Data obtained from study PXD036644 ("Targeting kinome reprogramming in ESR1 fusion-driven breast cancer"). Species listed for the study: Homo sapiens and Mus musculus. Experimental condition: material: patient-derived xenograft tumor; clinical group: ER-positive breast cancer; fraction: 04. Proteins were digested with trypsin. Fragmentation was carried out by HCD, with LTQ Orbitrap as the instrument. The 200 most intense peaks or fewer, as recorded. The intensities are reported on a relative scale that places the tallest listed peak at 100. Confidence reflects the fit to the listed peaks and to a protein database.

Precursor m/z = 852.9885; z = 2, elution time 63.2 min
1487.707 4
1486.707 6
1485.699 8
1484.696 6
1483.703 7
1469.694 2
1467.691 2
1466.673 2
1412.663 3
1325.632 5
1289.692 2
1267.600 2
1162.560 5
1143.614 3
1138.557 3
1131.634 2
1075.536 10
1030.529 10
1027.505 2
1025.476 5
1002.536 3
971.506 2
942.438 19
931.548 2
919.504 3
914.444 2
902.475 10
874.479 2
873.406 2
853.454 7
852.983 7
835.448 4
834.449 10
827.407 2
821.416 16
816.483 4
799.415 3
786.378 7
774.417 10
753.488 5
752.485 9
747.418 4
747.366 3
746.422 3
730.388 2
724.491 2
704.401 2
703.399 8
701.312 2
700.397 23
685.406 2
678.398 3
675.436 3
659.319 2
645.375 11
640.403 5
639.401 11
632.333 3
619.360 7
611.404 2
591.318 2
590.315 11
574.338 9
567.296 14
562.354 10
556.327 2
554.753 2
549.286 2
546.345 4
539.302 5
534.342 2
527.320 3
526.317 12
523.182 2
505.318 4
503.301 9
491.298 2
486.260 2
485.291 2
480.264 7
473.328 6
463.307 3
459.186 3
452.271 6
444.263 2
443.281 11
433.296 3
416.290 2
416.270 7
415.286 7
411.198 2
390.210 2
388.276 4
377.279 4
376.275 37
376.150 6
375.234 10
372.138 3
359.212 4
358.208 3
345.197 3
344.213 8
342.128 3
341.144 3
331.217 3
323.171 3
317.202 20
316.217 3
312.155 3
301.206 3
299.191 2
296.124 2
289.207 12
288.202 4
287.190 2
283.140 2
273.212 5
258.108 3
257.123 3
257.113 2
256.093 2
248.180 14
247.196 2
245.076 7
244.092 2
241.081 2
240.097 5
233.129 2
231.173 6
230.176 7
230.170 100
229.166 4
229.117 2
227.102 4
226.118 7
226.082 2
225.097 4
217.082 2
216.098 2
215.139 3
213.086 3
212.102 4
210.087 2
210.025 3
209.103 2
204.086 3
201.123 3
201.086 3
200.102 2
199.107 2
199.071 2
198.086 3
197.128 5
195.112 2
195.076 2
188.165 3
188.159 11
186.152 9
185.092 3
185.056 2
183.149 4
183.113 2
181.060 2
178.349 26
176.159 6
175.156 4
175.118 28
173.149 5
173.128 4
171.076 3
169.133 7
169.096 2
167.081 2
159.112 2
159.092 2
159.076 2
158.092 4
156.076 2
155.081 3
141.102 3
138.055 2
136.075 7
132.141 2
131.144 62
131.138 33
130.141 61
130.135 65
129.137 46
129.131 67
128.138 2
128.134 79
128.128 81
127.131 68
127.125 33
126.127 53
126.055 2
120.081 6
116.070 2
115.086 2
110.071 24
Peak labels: 376.275 = y_1+ +K[+229.1629], 562.354 = y_2+ +W, 675.436 = y_3+ +L, 931.548 = y_5+ +QQ, 1131.634 = y_7+ +AE, 1289.692 = y_9+ +SA, 317.202 = b_1+ +[+229.1629]-S, 416.270 = b_2+ +V, 503.301 = b_3+ +S, 574.338 = b_4+ +A, 645.375 = b_5+ +A, 774.417 = b_6+ +E, 902.475 = b_7+ +Q, 1030.529 = b_8+ +Q, 1143.614 = b_9+ +L, 485.291 = b_3-H2O+, 556.327 = b_4-H2O+, 289.207 = a_1+, 388.276 = a_2+, 546.345 = a_4+, 746.422 = a_6+, 874.479 = a_7+, 1002.536 = a_8+, 852.983 = precursor++, 159.092 = imm W, 230.170 = whole tag, 126.127 = tag reporter, 127.125 = tag reporter, 127.131 = tag reporter, 128.128 = tag reporter, 128.134 = tag reporter, 128.138 = tag reporter, 129.131 = tag reporter, 129.137 = tag reporter, 130.135 = tag reporter, 130.141 = tag reporter, 131.138 = tag reporter, 131.144 = tag reporter, 132.141 = tag reporter M+1, 231.173 = whole tag M+1, 377.279 = y_1+ M+1
Candidate: [+229.1629]-SVSAAEQQLWK[+229.1629], probability 99%
Mods: a TMT 6/10/11-plex tag on the N-terminus and a TMT 6/10/11-plex tag on K11
Bond coverage: 10 of 10
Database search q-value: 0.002
Neutral mass: 1703.962 Da
Residues the ladder does not order: none